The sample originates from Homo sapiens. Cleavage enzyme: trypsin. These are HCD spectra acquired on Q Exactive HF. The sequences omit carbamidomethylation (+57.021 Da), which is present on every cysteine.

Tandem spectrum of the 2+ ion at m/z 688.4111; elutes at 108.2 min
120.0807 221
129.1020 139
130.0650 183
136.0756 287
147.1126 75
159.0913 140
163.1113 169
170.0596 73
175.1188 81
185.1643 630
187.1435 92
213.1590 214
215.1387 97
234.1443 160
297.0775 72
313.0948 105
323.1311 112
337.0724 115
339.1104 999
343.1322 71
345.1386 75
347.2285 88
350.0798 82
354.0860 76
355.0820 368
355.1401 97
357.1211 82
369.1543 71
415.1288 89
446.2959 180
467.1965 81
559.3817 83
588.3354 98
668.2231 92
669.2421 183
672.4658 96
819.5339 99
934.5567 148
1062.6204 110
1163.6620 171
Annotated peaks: 185.16 -> a2, 120.08 -> immonium F, 213.16 -> b2, 446.30 -> y4, 1163.66 -> y10, 234.14 -> y2, 934.56 -> y8, 129.10 -> y1-H2O, 1062.62 -> y9, 819.53 -> y7, 672.47 -> y6, 347.23 -> y3, 559.38 -> y5, 345.14 -> int(TQD), 147.11 -> y1
Putative peptide: VLTQDFLIVISK - confident
Chemical formula: C65H110N14O18
Calculated mass: 1374.8123 Da
Explained intensity: 39%
Organism: Homo sapiens
Observed mass: 1374.808 Da
Order taken from the database: V1-L2